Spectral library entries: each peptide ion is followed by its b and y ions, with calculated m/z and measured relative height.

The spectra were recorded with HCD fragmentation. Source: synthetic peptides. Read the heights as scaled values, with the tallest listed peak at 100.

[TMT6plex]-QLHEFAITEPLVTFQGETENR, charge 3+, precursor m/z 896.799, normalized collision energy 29
120.081 4 = imm(F) | 175.119 7 = y(1) | 289.162 7 = y(2) | 304.690 9 = b(3)(2+) | 358.229 3 = b(1) | 369.211 42 = b(4)(2+) | 417.191 1 = y(7)(2+) | 418.204 2 = y(3) | 442.745 59 = b(5)(2+) | 471.313 8 = b(2) |
478.264 100 = b(6)(2+) | 519.252 6 = y(4) | 534.806 18 = b(7)(2+) | 585.329 8 = b(8)(2+) | 608.372 8 = b(3) | 648.295 2 = y(5) | 649.851 20 = b(9)(2+) | 695.852 5 = y(12)(2+) | 698.377 15 = b(10)(2+) | 705.316 20 = y(6) |
737.414 16 = b(4) | 754.919 5 = b(11)(2+) | 804.453 1 = b(12)(2+) | 833.375 15 = y(7) | 884.483 15 = b(5) | 955.520 23 = b(6) | 980.443 21 = y(8) | 1068.604 22 = b(7) | 1081.491 53 = y(9) | 1085.573 2 = b(17)(2+) |
1169.652 6 = b(8) | 1180.559 26 = y(10) | 1293.643 9 = y(11) | 1298.694 17 = b(9) | 1390.696 72 = y(12) | 1508.831 2 = b(11) | 1519.739 8 = y(13) | 1620.786 14 = y(14) | 1733.870 2 = y(15)

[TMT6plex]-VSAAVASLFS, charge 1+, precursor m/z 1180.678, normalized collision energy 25
329.239 21 = b(1) | 416.271 11 = b(2) | 487.308 22 = b(3) | 558.345 53 = b(4) | 657.413 100 = b(5) | 728.450 92 = b(6) | 815.482 75 = b(7) | 852.446 2 = y(9) | 928.567 74 = b(8) | 1075.635 84 = b(9)

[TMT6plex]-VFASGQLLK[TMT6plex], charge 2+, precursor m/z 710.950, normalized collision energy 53
329.239 100 = b(1) | 376.276 32 = y(1) | 476.307 39 = b(2) | 489.360 11 = y(2) | 547.344 15 = b(3) | 602.444 3 = y(3) | 634.376 9 = b(4) | 691.398 6 = b(5) | 819.456 5 = b(6)

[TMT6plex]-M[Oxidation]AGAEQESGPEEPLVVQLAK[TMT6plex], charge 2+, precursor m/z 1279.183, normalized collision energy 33
376.276 100 = y(1) | 377.206 36 = b(1) | 447.313 83 = y(2) | 448.243 19 = b(2) | 505.264 11 = b(3) | 560.397 56 = y(3) | 576.301 19 = b(4) | 688.456 93 = y(4) | 705.344 34 = b(5) | 787.524 85 = y(5) |
833.402 20 = b(6) | 886.592 27 = y(6) | 962.445 37 = b(7) | 999.676 4 = y(7) | 1049.477 23 = b(8) | 1091.084 2 = y(19)(2+) | 1096.729 83 = y(8) | 1106.499 22 = b(9) | 1225.772 18 = y(9) | 1332.594 7 = b(11) |
1354.814 2 = y(10) | 1451.867 17 = y(11) | 1461.636 18 = b(12) | 1508.889 17 = y(12) | 1595.921 16 = y(13) | 1671.773 2 = b(14) | 1724.963 4 = y(14) | 1770.842 3 = b(15) | 1853.022 3 = y(15)

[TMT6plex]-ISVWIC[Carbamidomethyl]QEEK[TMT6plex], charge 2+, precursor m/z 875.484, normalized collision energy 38
343.254 69 = b(1) | 376.276 64 = y(1) | 430.286 100 = b(2) | 461.729 1 = y(5)(2+) | 505.318 37 = y(2) | 529.355 76 = b(3) | 634.361 21 = y(3) | 715.434 52 = b(4) | 762.419 16 = y(4) | 828.518 22 = b(5) |
922.450 40 = y(5) | 988.549 6 = b(6) | 1035.534 22 = y(6) | 1116.607 4 = b(7) | 1221.614 20 = y(7) | 1245.650 5 = b(8) | 1320.682 5 = y(8) | 1374.693 3 = b(9) | 1407.714 12 = y(9)

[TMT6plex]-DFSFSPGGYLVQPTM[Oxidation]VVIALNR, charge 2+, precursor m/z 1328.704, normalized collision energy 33
175.119 11 = y(1) | 289.162 5 = y(2) | 345.197 29 = b(1) | 402.246 8 = y(3) | 473.283 24 = y(4) | 492.266 18 = b(2) | 579.298 32 = b(3) | 586.367 13 = y(5) | 685.436 16 = y(6) | 726.366 45 = b(4) |
784.504 5 = y(7) | 813.398 100 = b(5) | 910.451 3 = b(6) | 922.509 3 = y(17)(2+) | 967.472 8 = b(7) | 1024.494 8 = b(8) | 1129.640 24 = y(10) | 1187.557 16 = b(9) | 1257.698 16 = y(11) | 1300.641 18 = b(10) |
1356.767 5 = y(12) | 1399.710 21 = b(11) | 1469.851 5 = y(13) | 1527.768 21 = b(12) | 1844.010 5 = y(17)

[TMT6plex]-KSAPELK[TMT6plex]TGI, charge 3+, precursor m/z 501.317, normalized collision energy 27
132.102 8 = y(1) | 189.123 6 = y(2) | 290.171 18 = y(3) | 307.197 5 = b(4)(2+) | 371.718 6 = b(5)(2+) | 380.760 4 = y(5)(2+) | 428.260 11 = b(6)(2+) | 445.297 12 = b(2) | 493.808 66 = y(7)(2+) | 516.334 100 = b(3) |
529.326 2 = y(8)(2+) | 606.889 71 = b(7)(2+) | 647.429 23 = y(4) | 657.413 8 = b(8)(2+) | 685.924 12 = b(9)(2+) | 742.430 12 = b(5) | 760.513 16 = y(5) | 889.556 5 = y(6) | 986.608 3 = y(7)

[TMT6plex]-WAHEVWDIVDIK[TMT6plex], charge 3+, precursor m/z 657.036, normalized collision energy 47
312.676 100 = b(3)(2+) | 376.276 51 = y(1) | 377.198 88 = b(4)(2+) | 416.250 38 = b(1) | 426.732 13 = b(5)(2+) | 487.287 100 = b(2) | 489.360 53 = y(2) | 577.285 8 = b(7)(2+) | 604.387 25 = y(3) | 624.346 40 = b(3) |
703.455 13 = y(4) | 753.388 24 = b(4) | 816.539 2 = y(5) | 852.457 5 = b(5) | 931.566 1 = y(6) | 1153.563 1 = b(7)

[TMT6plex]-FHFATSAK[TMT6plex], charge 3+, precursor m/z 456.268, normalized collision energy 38
257.652 23 = b(2)(2+) | 331.187 18 = b(3)(2+) | 366.705 9 = b(4)(2+) | 376.276 33 = y(1) | 377.239 33 = b(1) | 447.313 30 = y(2) | 514.298 100 = b(2) | 534.345 33 = y(3) | 635.393 31 = y(4) | 661.366 6 = b(3) |
706.430 13 = y(5) | 732.403 3 = b(4)

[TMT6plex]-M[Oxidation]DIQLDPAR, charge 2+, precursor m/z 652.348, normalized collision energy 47
175.119 67 = y(1) | 246.156 3 = y(2) | 343.209 100 = y(3) | 492.233 2 = b(2) | 812.462 2 = y(7)